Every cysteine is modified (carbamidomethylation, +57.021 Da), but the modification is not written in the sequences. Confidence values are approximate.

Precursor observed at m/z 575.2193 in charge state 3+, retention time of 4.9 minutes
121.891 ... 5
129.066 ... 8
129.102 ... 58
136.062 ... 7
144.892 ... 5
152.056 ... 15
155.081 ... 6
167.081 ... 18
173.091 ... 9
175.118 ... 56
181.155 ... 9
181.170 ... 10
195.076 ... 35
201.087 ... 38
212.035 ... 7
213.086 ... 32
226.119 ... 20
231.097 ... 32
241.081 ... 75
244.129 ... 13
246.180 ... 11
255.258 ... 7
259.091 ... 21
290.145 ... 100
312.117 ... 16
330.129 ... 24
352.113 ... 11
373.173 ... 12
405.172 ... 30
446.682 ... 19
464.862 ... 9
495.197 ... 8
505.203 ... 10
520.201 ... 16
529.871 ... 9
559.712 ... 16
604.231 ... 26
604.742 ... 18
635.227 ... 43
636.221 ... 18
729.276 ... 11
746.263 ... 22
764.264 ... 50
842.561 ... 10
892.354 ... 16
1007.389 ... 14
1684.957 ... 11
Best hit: EEEEAEDKEDDDDR (confidence 99%)
PTMs: none | Precursor error: +1.2 ppm | Explained intensity: 65% | Cleavages seen: 10 of 13 | Source protein: Calreticulin (Calr, P14211) | Organism: Mus musculus
Interpreted peaks: y1 = 175.12 | y2 = 290.15 | y3 = 405.17 | y4 = 520.20 | y5 = 635.23 | y6 = 764.26 | y7 = 892.35 | y7^2 = 446.68 | y8 = 1007.39 | y10^2 = 604.23 | b2 = 259.09 | y6-H2O = 746.26 | y8-H2O^2 = 495.20 | y9-H2O^2 = 559.71 | b2-H2O = 241.08 | a2 = 231.10 | int EA-CO = 173.09 | int EA = 201.09 | int DK = 244.13 | int EEA-H2O = 312.12 | int EEA = 330.13 | int EDK = 373.17

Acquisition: The sample analysed here came from Mus musculus. Protease: trypsin. Instrument of acquisition: Q Exactive.